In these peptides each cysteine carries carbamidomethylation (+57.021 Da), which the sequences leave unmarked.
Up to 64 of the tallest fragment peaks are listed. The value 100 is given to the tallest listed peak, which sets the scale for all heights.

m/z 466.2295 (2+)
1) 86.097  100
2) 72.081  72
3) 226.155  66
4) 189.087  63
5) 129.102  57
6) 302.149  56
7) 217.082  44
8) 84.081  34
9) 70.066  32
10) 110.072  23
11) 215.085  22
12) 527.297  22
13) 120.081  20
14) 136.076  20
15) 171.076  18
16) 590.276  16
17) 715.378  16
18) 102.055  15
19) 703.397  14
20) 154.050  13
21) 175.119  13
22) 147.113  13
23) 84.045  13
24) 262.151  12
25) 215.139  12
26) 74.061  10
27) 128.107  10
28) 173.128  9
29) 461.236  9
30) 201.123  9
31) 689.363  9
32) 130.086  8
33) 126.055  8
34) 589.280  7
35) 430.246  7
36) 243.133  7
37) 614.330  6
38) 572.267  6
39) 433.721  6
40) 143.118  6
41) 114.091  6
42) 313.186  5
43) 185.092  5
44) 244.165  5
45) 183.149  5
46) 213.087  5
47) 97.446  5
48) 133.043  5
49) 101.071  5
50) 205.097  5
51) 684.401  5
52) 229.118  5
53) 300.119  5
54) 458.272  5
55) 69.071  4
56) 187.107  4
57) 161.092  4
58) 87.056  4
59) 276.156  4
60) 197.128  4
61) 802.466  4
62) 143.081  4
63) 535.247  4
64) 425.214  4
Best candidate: SETSPKPW
Probability: 99%
Modifications: none
Chemical formula: C42H62N10O14
Monoisotopic mass: 930.4447 Da
Precursor error: -0.3 ppm
Matched intensity: 33%
Cleavages seen: 6 of 7
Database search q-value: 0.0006
Protein's organism: Mus musculus
Observed mass: 930.444 Da
Specificity: one end was not made by the enzyme
Residues the ladder does not order: S1-E2
Ion assignments:
70.066 → Imm-P
74.061 → Imm-T
84.045 → Imm-E-H2O
84.081 → Imm-K-NH3
102.055 → Imm-E
189.087 → a2
205.097 → y1
217.082 → b2
300.119 → b3-H2O
302.149 → y2
313.186 → int(SPK)
430.246 → y3
527.297 → y4
614.330 → y5
715.378 → y6

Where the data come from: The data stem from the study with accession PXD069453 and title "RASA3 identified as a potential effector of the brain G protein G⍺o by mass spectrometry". Material from Mus musculus was analysed. Experimental condition: material: whole brain lysate immunoprecipitate; treatment: anti-Gαo IP, GDP; dose: 100 µM nucleotide; extract: gel plug in-gel tryptic digest. Cleavage enzyme: trypsin. Recorded with HCD fragmentation (instrument: Q Exactive Plus).